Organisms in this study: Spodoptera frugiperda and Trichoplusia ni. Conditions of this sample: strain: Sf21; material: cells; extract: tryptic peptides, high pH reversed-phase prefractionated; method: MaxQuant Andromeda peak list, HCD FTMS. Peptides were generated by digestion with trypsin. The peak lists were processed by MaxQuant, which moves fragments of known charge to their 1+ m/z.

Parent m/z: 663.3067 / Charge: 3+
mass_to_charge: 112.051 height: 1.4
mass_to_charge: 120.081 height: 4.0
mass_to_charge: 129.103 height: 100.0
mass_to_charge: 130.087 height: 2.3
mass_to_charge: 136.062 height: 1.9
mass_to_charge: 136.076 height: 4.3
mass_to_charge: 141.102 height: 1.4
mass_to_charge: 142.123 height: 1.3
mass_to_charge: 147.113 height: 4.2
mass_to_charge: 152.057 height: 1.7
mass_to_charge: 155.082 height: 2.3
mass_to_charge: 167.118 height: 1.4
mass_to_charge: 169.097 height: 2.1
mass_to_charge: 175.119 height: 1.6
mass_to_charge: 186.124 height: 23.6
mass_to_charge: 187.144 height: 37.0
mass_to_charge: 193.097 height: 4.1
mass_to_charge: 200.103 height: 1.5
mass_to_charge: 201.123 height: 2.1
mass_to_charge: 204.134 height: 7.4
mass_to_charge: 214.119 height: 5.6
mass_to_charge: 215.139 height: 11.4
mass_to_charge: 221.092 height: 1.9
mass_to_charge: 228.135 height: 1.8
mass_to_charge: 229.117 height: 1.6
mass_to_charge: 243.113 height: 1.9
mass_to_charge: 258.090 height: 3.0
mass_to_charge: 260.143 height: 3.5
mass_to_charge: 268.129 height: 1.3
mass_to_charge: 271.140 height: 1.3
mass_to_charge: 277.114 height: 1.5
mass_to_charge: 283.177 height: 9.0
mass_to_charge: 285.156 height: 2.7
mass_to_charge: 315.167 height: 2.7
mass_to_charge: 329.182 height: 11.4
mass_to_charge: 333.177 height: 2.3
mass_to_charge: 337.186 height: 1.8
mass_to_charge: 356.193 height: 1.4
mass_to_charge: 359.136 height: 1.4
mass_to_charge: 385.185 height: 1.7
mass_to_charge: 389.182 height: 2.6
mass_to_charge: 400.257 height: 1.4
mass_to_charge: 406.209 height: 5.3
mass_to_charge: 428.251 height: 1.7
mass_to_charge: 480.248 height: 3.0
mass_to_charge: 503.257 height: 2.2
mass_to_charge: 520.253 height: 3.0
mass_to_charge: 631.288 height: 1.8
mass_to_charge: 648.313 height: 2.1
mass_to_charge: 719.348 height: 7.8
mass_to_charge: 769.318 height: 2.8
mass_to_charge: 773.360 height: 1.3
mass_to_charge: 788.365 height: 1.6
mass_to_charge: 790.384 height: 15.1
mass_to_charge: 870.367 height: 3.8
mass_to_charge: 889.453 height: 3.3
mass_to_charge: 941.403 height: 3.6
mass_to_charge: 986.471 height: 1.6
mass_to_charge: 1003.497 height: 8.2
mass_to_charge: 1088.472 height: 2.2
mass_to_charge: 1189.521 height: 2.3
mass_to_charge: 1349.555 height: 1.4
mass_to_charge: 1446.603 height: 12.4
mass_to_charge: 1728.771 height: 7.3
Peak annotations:
147.113: y1 +K
204.134: y2 +G
333.177: y3 +E
480.248: y4 +F
769.318: y6 +C[Carbamidomethyl]E
870.367: y7 +T
941.403: y8 +A
1088.472: y9 +F
1189.521: y10 +T
1349.555: y11 +C[Carbamidomethyl]
1446.603: y12 +P
1728.771: y15 +PGK
260.143: b2 +MK
129.103: y1-H2O
130.087: y1-NH3
186.124: y2-H2O
315.167: y3-H2O
243.113: b2-NH3
120.081: imm F
Best match: MKPGKPC[Carbamidomethyl]TFATC[Carbamidomethyl]EFEGK [99%]
PTMs: carbamidomethylation on C7 and carbamidomethylation on C12 | Formula: C86H134N22O26S3 | Monoisotopic mass: 1986.9002 Da | Mass error: -1.0 ppm | Backbone bonds with an ion: 12 of 16 | Precursor neutral mass: 1986.898 Da